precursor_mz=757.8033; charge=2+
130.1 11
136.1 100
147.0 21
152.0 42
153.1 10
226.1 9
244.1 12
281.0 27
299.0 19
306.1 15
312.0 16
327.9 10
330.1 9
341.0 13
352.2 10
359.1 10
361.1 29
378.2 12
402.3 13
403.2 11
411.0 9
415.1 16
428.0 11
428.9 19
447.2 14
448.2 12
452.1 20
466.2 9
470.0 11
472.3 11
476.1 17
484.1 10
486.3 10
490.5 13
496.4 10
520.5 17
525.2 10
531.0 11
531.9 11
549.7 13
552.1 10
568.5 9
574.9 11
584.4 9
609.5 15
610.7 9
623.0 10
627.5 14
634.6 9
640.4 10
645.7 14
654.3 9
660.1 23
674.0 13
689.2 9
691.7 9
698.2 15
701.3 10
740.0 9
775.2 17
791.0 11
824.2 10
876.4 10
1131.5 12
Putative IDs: unknown

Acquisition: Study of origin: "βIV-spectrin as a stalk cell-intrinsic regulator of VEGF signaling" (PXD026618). The analysed material came from Mus musculus. Sample conditions: material: endothelial cells; extract: phosphopeptide enrichment, TiO2. The data come from Orbitrap Fusion Lumos. Expect fragment mass errors of up to 0.5 m/z.